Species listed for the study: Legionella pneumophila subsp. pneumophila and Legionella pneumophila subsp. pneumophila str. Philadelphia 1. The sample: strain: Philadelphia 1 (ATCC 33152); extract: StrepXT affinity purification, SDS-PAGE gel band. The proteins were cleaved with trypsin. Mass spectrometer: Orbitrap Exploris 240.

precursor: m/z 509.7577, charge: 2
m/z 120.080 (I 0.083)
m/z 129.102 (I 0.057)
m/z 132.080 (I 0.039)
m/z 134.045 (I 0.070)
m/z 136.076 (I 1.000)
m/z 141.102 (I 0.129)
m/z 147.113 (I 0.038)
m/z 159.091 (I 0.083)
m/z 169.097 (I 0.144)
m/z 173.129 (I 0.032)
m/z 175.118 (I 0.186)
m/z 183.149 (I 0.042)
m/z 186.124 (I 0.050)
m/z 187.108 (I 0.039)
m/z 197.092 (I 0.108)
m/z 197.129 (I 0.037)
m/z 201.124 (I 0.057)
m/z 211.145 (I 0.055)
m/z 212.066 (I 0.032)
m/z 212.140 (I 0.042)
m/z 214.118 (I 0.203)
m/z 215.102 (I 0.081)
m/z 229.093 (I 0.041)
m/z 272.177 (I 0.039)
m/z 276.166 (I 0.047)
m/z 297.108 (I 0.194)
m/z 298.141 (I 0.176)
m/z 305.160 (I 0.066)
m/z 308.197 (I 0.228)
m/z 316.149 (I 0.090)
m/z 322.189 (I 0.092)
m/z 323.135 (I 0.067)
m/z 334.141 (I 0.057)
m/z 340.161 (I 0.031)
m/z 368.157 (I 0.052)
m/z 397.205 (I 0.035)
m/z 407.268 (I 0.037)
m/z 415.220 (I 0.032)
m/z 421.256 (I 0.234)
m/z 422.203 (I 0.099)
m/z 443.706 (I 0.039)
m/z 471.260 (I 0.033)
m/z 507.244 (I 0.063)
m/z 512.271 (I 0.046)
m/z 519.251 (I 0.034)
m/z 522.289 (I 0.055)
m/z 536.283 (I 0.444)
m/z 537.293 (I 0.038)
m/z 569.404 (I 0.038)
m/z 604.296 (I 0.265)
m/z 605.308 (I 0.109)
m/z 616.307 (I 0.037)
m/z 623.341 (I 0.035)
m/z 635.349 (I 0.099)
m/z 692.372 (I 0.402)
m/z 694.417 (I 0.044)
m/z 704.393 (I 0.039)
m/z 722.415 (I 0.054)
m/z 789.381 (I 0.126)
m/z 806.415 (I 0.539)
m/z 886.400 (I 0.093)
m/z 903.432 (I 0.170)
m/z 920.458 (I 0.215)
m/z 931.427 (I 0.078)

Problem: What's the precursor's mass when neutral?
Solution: 1017.501 Da [(m/z − 1.00728) × 2].

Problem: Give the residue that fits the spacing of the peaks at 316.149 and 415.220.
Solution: Observed 99.071, residue mass 99.068, matched to valine (V).

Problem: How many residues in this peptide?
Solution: A total of 9 residues.

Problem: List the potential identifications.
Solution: VDTVPPLYD
Confidence in the match: very high, 99%
Other possibilities: n/a

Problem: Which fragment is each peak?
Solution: 134.045 = y1+ | 136.076 = imm(Y) | 187.108 = a2+ | 197.092 = b2-H2O+ | 215.102 = b2+ | 297.108 = y2+ | 298.141 = b3-H2O+ | 308.197 = internal PPL | 316.149 = b3+ | 397.205 = b4-H2O+ | 407.268 = internal VPPL | 415.220 = b4+ | 471.260 = internal PPLY | 507.244 = y4+ | 512.271 = b5+ | 604.296 = y5+ | 694.417 = a7+ | 704.393 = b7-H2O+ | 722.415 = b7+

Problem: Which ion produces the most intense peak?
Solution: Peak at m/z 136.076, assigned imm(Y): the immonium ion of tyrosine.